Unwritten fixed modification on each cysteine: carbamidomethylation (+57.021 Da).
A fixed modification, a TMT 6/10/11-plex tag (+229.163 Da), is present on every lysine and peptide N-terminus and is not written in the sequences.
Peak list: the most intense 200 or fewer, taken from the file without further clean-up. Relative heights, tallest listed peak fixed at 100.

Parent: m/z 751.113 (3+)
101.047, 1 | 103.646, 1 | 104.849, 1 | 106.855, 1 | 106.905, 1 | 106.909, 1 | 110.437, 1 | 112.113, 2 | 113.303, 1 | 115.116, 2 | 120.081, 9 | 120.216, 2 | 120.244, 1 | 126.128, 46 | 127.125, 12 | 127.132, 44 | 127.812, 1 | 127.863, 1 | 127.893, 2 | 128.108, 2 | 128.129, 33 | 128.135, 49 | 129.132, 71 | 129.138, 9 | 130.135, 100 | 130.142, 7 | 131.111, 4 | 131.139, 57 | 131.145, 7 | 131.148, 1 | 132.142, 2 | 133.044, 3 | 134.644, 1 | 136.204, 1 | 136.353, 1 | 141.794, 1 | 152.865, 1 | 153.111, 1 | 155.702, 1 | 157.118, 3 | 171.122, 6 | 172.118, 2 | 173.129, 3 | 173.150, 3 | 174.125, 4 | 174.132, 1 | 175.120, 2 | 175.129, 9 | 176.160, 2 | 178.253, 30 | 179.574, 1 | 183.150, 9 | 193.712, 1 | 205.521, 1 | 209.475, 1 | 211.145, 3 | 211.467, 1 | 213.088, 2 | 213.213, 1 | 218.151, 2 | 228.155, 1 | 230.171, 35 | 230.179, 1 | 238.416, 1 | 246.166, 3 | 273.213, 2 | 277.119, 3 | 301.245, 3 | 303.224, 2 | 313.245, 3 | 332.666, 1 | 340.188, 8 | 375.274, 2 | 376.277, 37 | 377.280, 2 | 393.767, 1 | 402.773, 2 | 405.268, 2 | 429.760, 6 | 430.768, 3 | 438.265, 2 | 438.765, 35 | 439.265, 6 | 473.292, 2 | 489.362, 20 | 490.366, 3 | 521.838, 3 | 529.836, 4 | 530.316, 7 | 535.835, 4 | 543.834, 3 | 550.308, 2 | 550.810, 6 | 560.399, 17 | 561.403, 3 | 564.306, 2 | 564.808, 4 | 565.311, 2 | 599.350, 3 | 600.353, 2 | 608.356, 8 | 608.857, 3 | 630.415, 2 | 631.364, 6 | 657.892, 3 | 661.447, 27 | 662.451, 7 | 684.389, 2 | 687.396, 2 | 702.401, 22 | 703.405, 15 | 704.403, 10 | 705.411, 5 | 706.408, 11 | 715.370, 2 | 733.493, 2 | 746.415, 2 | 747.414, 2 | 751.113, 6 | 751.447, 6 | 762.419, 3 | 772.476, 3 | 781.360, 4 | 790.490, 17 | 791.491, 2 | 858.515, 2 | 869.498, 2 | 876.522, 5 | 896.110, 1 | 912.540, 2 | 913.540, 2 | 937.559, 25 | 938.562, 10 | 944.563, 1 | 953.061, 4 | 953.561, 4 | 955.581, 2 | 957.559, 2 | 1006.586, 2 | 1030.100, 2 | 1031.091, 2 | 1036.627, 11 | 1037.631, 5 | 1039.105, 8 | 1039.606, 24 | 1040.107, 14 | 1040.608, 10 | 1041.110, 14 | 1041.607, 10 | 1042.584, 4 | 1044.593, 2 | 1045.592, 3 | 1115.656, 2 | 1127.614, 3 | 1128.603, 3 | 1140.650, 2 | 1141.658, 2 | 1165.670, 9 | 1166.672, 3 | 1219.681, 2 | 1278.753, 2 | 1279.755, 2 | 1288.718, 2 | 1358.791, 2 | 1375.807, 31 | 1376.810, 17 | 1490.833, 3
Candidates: none found
Precursor neutral mass: 2250.317 Da

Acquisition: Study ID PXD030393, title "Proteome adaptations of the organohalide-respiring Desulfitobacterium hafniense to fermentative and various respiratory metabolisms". Organism of origin: Desulfitobacterium hafniense DCB-2. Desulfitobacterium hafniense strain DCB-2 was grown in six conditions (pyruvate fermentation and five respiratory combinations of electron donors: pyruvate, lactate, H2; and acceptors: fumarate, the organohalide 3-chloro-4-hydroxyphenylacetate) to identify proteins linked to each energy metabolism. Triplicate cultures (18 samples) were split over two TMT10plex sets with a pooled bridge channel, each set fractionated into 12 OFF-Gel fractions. Protease used: trypsin. Spectra were recorded on Orbitrap Fusion Lumos using HCD fragmentation.